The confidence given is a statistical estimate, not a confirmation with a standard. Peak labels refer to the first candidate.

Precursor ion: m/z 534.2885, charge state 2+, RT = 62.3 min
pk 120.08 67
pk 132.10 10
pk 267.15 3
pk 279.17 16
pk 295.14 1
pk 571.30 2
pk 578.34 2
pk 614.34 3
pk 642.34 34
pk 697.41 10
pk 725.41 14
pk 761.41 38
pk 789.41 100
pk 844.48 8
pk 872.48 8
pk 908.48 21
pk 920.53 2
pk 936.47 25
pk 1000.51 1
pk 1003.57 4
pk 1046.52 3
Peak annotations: 120.08 imm(F), 132.10 y1, 267.15 FF-CO internal, 279.17 y2, 295.14 FF internal, 571.30 b5, 578.34 b6-CH4SO, 614.34 a6, 642.34 b6, 725.41 b7-CH4SO, 761.41 a7, 789.41 b7, 872.48 b8-CH4SO, 908.48 a8, 920.53 y8, 936.47 b8
Match: M(ox)PRLGAFFL
Confidence: very strong
Calculated monoisotopic mass: 1066.5634 Da
Mass error: -0.9 ppm
Intensity explained: 93%
Bonds covered: 5 of 8
Order not shown by the fragments: P2-G5

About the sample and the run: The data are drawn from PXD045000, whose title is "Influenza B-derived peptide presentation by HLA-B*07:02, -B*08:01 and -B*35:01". The origin of the sample is Homo sapiens. Experimental condition: strain: C1R.B*07:02; material: B-lymphoblastoid cells; genotype: transfected with HLA-B*07:02; treatment: uninfected; extract: HLA class I peptides immunopurified with W6/32 antibody; fraction: pool 8. No protease digestion was performed before the peptides were measured. Recorded on Q Exactive.